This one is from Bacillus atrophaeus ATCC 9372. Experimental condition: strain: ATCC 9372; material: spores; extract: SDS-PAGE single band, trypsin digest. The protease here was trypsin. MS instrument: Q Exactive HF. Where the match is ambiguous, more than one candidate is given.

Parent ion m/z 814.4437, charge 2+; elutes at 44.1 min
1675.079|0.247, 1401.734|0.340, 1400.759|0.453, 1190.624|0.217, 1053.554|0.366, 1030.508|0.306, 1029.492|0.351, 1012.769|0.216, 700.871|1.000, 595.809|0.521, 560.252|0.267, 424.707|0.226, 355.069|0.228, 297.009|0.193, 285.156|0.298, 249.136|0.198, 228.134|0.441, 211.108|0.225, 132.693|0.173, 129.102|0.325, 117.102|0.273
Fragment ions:
- y(9), 1053.554
- y(10) +H, 1190.624
- y(10)^2, 595.809
- y(12) +PL, 1400.759
- y(12)^2, 700.871
- b(2) +VQ, 228.134
- y(1)-H2O, 129.102
- b(2)-NH3, 211.108
Potential peptides:
#1 VQPLHSTSLFENKK 60%